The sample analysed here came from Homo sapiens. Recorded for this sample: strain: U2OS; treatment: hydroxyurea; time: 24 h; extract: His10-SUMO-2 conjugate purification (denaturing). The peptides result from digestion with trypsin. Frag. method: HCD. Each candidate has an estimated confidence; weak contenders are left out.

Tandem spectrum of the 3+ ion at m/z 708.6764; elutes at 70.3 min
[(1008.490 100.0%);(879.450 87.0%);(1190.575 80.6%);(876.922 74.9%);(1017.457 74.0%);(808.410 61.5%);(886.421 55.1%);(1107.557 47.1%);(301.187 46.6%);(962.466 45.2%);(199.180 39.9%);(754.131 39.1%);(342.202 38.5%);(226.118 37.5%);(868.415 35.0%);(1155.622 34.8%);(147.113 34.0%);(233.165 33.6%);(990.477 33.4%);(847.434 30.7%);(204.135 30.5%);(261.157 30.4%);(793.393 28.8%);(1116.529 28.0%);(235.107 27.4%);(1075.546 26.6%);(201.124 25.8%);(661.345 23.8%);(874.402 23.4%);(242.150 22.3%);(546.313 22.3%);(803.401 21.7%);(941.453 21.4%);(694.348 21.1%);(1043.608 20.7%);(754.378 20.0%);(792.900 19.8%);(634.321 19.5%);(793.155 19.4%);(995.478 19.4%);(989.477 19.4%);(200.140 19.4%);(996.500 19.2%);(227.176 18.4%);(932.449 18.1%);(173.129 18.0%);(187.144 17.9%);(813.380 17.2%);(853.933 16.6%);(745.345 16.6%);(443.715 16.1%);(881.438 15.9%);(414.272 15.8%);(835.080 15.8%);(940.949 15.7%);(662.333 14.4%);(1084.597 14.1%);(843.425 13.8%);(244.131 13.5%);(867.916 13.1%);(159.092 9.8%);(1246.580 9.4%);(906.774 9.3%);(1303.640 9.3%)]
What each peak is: y1 = 147.113; imm(W) = 159.092; y2 = 204.135; b2-H2O = 226.118; int(LQ) = 242.150; b2 = 244.131; b7++ = 443.715; y4 = 546.313; y5 = 661.345; int(PRC[+57.0215]TMV) = 745.345; y6 = 808.410; b14++ = 867.916; b7-H2O = 868.415; y14++ = 876.922; y7 = 879.450; b7 = 886.421; y15++ = 940.949; y15++ isotope = 941.453; y8-H2O = 990.477; y8 = 1008.490; b8 = 1017.457; y9 = 1107.557; b9 = 1116.529
Call: [+43.0058]-SLQPRC[+57.0215]TMVEAFDRWGK (very strong)
PTMs: carbamylation on the N-terminus and carbamidomethylation on C6 | Elemental formula: C91H142N28O27S2 | Monoisotopic mass: 2123.0041 Da | From protein: General transcription factor 3C polypeptide 1 (GTF3C1, Q12789) | Protein's organism: Homo sapiens | Observed mass: 2123.007 Da